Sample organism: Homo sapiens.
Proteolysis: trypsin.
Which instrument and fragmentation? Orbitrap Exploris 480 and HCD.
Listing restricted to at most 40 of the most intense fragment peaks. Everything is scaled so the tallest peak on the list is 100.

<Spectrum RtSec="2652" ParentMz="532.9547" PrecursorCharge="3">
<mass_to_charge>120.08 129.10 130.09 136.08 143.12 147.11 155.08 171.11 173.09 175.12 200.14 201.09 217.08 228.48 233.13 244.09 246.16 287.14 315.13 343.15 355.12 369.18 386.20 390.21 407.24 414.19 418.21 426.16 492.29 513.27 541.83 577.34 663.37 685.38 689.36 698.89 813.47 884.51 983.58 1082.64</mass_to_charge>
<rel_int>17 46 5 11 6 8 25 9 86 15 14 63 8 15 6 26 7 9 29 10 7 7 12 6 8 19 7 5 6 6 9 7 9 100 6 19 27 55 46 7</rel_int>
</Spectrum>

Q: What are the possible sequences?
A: {"AEAGDAVVAKPGVWAR": 0.99}

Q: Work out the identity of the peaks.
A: 685.38 y6, 173.09 a2, 201.09 b2, 884.51 y8, 983.58 y9, 315.13 internal-AGDA, 813.47 y7, 244.09 internal-AGD, 155.08 internal-PG, 698.89 y14(2+), 175.12 y1, 200.14 internal-AK, 663.37 y13(2+), 171.11 internal-AV, 541.83 y10(2+), 407.24 y7(2+), 246.16 y2, 577.34 y11(2+), 1082.64 y10, 492.29 y9(2+), 143.12 internal-AV-28, 426.16 b5-18